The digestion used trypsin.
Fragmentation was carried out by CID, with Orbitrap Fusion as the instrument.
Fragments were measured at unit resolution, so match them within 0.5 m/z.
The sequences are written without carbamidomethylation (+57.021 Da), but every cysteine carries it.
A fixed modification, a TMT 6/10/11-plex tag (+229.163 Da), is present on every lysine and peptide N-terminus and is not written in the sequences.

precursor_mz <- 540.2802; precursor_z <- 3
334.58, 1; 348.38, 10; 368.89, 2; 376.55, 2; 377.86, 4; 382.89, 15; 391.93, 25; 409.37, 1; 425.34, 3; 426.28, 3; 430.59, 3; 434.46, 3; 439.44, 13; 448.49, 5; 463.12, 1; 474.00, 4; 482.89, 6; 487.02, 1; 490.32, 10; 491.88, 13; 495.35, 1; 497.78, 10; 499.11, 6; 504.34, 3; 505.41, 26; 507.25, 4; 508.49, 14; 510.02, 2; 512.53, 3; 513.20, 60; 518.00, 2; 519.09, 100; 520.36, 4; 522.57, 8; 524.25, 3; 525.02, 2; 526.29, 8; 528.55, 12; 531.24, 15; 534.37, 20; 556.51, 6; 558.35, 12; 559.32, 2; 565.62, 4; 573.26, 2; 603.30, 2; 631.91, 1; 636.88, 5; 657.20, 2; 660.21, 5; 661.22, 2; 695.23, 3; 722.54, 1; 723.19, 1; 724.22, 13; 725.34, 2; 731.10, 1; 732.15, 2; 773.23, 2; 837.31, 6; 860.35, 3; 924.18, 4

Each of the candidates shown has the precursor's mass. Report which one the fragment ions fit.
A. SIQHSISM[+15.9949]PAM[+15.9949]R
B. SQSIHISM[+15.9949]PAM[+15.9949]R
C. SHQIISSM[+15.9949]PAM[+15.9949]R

A, which is SIQHSISM[+15.9949]PAM[+15.9949]R. Number of matched b and y ions: 16 for A, 9 for B and 12 for C.

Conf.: 99%
Fragment ions: y4 at 490.32 | y6 at 724.22 | y7 at 837.31 | y9(2+) at 531.24 | b3 at 558.35 | b4 at 695.23 | b4(2+) at 348.38 | b5(2+) at 391.93 | b7(2+) at 491.88 | b6-H2O(2+) at 439.44 | precursor-H2O(3+) at 534.37 | b3 M+1 at 559.32 | y6 M+1 at 725.34